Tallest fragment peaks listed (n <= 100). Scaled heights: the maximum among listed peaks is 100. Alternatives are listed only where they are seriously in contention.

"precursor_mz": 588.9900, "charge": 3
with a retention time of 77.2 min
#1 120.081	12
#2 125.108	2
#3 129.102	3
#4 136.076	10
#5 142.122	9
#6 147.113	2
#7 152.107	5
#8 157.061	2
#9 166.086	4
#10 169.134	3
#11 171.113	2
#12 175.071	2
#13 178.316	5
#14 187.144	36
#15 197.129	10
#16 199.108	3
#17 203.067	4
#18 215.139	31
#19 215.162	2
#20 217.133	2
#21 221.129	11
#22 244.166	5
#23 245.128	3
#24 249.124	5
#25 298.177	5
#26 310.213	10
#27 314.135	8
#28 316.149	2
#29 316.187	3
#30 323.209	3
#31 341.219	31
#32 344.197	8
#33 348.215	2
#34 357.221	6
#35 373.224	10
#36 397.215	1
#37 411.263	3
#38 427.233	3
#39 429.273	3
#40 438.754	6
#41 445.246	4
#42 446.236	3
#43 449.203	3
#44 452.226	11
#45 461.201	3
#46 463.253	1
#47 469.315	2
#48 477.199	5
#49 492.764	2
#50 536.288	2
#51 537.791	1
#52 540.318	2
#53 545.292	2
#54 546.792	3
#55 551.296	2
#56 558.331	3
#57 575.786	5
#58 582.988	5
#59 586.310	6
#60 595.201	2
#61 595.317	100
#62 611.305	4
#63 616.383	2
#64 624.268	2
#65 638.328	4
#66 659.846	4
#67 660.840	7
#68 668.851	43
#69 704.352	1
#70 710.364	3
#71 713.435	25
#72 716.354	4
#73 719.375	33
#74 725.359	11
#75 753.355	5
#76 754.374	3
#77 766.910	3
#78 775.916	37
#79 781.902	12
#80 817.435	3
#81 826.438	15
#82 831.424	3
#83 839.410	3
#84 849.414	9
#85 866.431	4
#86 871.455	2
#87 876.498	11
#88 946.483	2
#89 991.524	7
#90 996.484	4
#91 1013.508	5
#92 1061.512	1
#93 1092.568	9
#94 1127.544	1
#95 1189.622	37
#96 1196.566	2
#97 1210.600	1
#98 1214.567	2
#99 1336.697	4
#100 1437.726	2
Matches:
#1 LTITFPTDYPFKPPK	near certain
Modified residues: none | Calculated mass: 1763.9498 Da | Error: -0.9 ppm | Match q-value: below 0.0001 | Cleavage: one end was not made by the enzyme
Explained peaks:
147.113	y1
244.166	y2
341.219	y3
171.113	y3 2+
469.315	y4
616.383	y5
713.435	y6
357.221	y6 2+
876.498	y7
438.754	y7 2+
991.524	y8
1092.568	y9
546.792	y9 2+
1189.622	y10
595.317	y10 2+
1336.697	y11
668.851	y11 2+
719.375	y12 2+
775.916	y13 2+
826.438	y14 2+
551.296	y14 3+
215.139	b2
429.273	b4
129.102	y1-H2O
323.209	y3-H2O
537.791	y9-H2O 2+
586.310	y10-H2O 2+
659.846	y11-H2O 2+
710.364	y12-H2O 2+
766.910	y13-H2O 2+
817.435	y14-H2O 2+
197.129	b2-H2O
310.213	b3-H2O
411.263	b4-H2O
558.331	b5-H2O
871.455	b8-H2O
187.144	a2
582.988	precursor-H2O 3+
199.108	internal PT
217.133	internal FP-CO
221.129	internal TF-CO
245.128	internal FP
249.124	internal TF
298.177	internal TIT-H2O
314.135	internal PTD
316.187	internal TIT
373.224	internal PFK
461.201	internal FPTD
463.253	internal TITF
477.199	internal PTDY
536.288	internal YPFK
120.081	Imm-F
136.076	Imm-Y

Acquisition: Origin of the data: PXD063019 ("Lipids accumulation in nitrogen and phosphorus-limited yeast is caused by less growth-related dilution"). The study's record names Yarrowia lipolytica and Rhodotorula toruloides. The sample: strain: IFO0880; material: cells; method: label-free data-dependent acquisition, Orbitrap Fusion Lumos. Digestion enzyme: trypsin. The method of fragmentation was HCD.